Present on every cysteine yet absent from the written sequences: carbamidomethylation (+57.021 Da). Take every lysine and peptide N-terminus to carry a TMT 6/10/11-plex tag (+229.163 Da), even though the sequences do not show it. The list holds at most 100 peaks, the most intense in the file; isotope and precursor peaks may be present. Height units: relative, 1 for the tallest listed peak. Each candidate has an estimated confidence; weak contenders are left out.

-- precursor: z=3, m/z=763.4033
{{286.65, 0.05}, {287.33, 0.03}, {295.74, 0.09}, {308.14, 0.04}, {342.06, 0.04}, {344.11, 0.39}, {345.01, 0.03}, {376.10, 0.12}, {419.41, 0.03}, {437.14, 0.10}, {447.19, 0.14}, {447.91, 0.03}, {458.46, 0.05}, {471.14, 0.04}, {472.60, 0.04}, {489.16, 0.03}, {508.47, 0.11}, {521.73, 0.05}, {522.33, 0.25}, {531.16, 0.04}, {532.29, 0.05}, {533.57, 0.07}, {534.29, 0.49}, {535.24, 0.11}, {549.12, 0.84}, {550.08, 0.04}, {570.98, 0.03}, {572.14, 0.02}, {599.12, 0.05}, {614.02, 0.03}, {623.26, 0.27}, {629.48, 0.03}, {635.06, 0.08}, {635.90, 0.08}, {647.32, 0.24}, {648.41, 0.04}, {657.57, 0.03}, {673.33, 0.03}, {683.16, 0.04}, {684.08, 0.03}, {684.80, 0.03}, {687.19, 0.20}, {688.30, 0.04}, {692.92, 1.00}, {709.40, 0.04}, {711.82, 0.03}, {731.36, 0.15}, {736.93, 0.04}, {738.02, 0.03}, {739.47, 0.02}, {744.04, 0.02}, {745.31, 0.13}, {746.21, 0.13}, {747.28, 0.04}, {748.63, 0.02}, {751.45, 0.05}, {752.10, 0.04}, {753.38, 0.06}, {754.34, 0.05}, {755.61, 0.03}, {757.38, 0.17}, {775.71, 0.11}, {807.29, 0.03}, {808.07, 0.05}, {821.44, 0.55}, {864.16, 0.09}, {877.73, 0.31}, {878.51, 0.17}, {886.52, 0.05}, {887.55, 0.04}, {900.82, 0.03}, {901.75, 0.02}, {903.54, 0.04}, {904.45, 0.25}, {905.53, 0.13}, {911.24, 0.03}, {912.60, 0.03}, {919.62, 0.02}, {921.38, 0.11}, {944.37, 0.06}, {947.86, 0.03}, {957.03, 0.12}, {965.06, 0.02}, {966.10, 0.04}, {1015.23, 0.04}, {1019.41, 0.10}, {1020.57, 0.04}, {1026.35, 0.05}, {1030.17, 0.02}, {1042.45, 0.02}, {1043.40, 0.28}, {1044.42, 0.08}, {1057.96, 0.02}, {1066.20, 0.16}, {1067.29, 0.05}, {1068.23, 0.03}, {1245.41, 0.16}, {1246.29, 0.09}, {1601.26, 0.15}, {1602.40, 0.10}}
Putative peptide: WRN(deam)GEAVPEDEQISAK
Confidence in the match: 98%
Elemental formula: C94[13C]8H160N24[15N]2O33
Explained intensity: 55%
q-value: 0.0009
Precursor neutral mass: 2287.188 Da
Assigned peaks: [(376.10, "y1"), (447.19, "y2"), (534.29, "y3"), (647.32, "y4"), (904.45, "y6"), (1019.41, "y7"), (1245.41, "y9"), (623.26, "y9^2"), (687.19, "b3"), (344.11, "b3^2"), (437.14, "b5^2"), (944.37, "b6"), (1043.40, "b7"), (522.33, "b7^2"), (692.92, "b10^2"), (821.44, "b12^2"), (877.73, "b13^2"), (921.38, "b14^2"), (957.03, "b15^2"), (535.24, "y3 iso1"), (648.41, "y4 iso1"), (688.30, "b3 iso1"), (905.53, "y6 iso1"), (1020.57, "y7 iso1"), (1044.42, "b7 iso1"), (1246.29, "y9 iso1")]

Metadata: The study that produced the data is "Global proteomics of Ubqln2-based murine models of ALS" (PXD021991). Species listed for the study: Homo sapiens and Mus musculus. Sample details: material: hippocampus; tmt channels: Ubqln2 knockout and wild type littermates mixed; method: TMT10-plex SPS-MS3, Orbitrap Fusion; fraction: 9. Proteins were proteolysed with trypsin. Tandem mass spectra were obtained by CID. Fragment tolerance: 0.5 m/z.